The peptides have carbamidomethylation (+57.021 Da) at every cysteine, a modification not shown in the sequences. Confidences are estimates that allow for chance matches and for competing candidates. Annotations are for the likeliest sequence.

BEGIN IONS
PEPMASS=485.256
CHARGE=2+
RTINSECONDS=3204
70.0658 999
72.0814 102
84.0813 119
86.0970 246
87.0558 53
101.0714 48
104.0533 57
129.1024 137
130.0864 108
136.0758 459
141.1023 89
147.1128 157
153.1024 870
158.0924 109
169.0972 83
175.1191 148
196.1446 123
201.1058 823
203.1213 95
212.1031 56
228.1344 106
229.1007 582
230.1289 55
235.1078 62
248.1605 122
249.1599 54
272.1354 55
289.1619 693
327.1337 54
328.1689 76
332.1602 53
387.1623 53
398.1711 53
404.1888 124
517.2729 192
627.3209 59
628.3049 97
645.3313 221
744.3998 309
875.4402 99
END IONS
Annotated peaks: 147.1128 y1 +K | 248.1605 y2 +T | 212.1031 b3 +GGP | 129.1024 y1-18 | 130.0864 y1-17 | 87.0558 a2 | 332.1602 int. PAY | 398.1711 int. AYY | 70.0658 Imm-P | 84.0813 Imm-K-17 | 86.0970 Imm-L/I | 136.0758 Imm-Y
Proposed peptide: GGPAYYITK
Probability correct: 90%
Theoretical neutral mass: 968.4967 Da
Cleavages seen: 3 of 8
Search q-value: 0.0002
Observed mass: 968.497 Da

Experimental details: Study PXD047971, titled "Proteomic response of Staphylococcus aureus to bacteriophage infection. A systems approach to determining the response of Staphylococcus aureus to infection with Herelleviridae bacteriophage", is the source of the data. The sample under study is from Staphylococcus aureus. Sample details: strain: SA191REV (sequence type 239); material: cells; medium: LB. Proteins were cut into peptides with trypsin. The spectra were recorded on Q Exactive HF.